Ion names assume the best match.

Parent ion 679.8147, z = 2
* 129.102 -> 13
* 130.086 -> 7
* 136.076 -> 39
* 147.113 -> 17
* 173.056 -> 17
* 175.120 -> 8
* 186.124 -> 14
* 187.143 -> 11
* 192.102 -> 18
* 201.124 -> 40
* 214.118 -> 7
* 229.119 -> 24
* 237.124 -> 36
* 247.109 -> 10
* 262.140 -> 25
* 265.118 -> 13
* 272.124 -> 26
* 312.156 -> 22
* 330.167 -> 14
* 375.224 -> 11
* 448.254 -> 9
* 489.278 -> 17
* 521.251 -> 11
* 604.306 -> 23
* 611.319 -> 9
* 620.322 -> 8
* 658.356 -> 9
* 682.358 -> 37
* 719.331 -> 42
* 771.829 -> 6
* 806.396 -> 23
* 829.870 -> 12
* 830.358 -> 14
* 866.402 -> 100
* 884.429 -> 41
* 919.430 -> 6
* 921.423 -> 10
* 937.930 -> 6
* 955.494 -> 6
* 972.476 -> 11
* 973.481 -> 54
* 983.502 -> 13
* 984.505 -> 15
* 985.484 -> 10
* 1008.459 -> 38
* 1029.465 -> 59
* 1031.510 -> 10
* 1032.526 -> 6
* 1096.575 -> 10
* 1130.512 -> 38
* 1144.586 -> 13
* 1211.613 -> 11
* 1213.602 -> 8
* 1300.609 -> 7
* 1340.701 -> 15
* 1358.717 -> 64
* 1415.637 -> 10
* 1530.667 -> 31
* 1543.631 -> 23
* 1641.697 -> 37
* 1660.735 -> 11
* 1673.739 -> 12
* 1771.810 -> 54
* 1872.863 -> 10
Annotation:
immonium Y	136.076
y1	175.120
a2	201.124
b2	229.119
b3-H2O	312.156
b3	330.167
y4	489.278
y5	604.306
y6	719.331
y7	866.402
y8	1029.465
y9	1130.512
Match: DLTYFDDVQSR
Estimated confidence: high, 99%
Alternatives: none
Precursor error: -0.1 ppm
Cleavages seen: 7 of 10
Protein: Small ribosomal subunit protein uS9m (LOC113495099, A0A7E5VMG1)
Species: Trichoplusia ni

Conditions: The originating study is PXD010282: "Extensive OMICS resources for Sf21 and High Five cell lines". Organisms in this study: Spodoptera frugiperda and Trichoplusia ni. Protease: trypsin. Fragments with a clear isotope pattern were recalculated as singly charged ions.